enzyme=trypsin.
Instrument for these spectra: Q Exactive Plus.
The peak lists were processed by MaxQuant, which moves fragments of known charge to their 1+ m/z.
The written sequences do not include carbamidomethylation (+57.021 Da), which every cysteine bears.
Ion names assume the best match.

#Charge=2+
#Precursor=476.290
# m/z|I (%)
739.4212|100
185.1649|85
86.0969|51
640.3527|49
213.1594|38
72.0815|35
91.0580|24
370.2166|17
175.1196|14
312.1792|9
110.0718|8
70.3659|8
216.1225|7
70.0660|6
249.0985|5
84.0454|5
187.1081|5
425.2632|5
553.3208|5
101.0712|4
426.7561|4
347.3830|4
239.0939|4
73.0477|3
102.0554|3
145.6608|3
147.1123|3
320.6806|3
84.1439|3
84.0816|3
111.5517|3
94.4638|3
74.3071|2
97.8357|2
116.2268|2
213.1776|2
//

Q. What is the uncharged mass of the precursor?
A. 950.565 Da, where the mass equals 2 times (m/z − 1.00728).

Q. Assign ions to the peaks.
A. immonium V at 72.0815 | immonium Q-17 at 84.0454 | immonium L/I at 86.0969 | immonium Q at 101.0712 | immonium H at 110.0718 | y1 at 175.1196 | a2 at 185.1649 | internal VS at 187.1081 | b2 at 213.1594 | y2 at 312.1792 | y5^2+ at 320.6806 | y6^2+ at 370.2166 | y3 at 425.2632 | y7^2+ at 426.7561 | y4 at 553.3208 | y5 at 640.3527 | y6 at 739.4212

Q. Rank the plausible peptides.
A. VIVSQLHR
P(correct): 0.99